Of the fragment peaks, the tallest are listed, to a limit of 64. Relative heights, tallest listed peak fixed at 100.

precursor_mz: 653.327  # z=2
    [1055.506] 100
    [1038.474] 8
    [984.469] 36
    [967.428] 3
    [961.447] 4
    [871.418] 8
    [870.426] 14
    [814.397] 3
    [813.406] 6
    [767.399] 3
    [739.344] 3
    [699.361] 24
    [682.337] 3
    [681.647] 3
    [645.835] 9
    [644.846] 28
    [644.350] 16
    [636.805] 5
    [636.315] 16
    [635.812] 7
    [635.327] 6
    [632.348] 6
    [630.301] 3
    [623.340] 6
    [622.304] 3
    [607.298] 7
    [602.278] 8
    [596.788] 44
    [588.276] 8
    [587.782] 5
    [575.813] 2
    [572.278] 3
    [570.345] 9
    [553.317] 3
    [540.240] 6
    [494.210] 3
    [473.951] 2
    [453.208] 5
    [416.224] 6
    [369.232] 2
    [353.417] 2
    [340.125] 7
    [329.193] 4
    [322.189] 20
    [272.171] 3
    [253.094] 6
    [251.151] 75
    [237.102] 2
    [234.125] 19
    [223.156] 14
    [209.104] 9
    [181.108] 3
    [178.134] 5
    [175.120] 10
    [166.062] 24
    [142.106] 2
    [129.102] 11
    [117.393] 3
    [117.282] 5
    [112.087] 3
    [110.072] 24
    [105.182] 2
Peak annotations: y(1) +R (175.120), y(2) +P (272.171), y(3) +G (329.193), y(4) +S (416.224), y(6) +PW (699.361), y(7) +N (813.406), y(8) +G (870.426), y(9) +N (984.469), y(10) +A (1055.506), y(11)++ +H (596.788), b(2) +LH (251.151), b(3) +A (322.189), b(6) +NGN (607.298), y(6)-NH3 (682.337), y(10)-NH3 (1038.474), y(11)-H2O++ (587.782), y(11)-NH3++ (588.276), a(2) (223.156), internal-HA-CO (181.108), internal-HA (209.104), imm H (110.072), imm R-NH3 (112.087)
Candidate: LHANGNPWSGPR [99%]
Chemical formula: C57H84N20O16; Backbone bonds with an ion: 10 of 11; Measured neutral mass: 1304.639 Da

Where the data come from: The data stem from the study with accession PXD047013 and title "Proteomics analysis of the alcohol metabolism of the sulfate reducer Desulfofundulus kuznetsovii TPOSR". The sample originates from Desulfofundulus sp. TPOSR. Sample details: strain: TPOSR (DSM 110707); genome: GCF_011393055.1; material: cells; treatment: lactate (20 mM) as electron donor; time: mid-exponential phase. Digestion was done with trypsin. How were the spectra acquired? On Orbitrap Exploris 480, using HCD.